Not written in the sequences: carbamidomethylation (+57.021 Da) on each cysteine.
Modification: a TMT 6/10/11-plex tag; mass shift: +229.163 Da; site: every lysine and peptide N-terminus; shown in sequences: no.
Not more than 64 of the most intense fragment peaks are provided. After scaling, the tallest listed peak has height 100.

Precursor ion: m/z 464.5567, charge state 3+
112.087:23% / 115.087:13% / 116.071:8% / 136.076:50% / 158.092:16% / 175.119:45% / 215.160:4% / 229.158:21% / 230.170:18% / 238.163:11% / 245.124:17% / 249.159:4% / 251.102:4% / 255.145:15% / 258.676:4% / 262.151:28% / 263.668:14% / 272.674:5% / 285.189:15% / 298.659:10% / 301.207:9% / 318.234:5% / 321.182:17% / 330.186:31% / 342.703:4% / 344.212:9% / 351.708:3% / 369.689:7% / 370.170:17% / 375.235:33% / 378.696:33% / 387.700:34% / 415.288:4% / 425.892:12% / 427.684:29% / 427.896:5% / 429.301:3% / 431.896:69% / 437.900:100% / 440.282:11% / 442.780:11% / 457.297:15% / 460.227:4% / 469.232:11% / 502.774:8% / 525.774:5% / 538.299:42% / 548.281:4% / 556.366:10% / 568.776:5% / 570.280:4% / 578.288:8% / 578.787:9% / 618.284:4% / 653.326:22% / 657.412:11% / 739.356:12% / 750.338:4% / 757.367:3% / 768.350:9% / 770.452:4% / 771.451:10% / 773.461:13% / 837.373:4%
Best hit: ARS(ph)DDYLSR
Confidence: 99%
Modified residues: phosphorylation on S3; Mass error: +2.7 ppm; Matched intensity: 54%; Bonds covered: 8 of 8; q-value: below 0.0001; Order taken from the database: none
What each peak is:
y1	175.119
y2	262.151
y3	375.235
y4	538.299
y5	653.326
y6	768.350
b1	301.207
b2++	229.158
b4++	370.170
b5++	427.684
y1-NH3	158.092
y2-NH3	245.124
y6-H2O	750.338
y7-H3PO4	837.373
b2-NH3	440.282
b3-H3PO4++	263.668
b4-H3PO4++	321.182
b5-H3PO4++	378.696
b6-H3PO4++	460.227
precursor-H3PO4+++	431.896
imm. R-NH3	112.087
imm. Y	136.076
intact tag	230.170

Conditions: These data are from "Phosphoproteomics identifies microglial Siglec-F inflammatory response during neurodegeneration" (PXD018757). Origin (species): Mus musculus. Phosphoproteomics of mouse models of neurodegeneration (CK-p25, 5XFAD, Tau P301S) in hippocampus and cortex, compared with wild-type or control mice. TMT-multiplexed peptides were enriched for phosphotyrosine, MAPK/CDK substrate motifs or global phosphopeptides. Proteins were cut into peptides with trypsin. Fragmentation by HCD.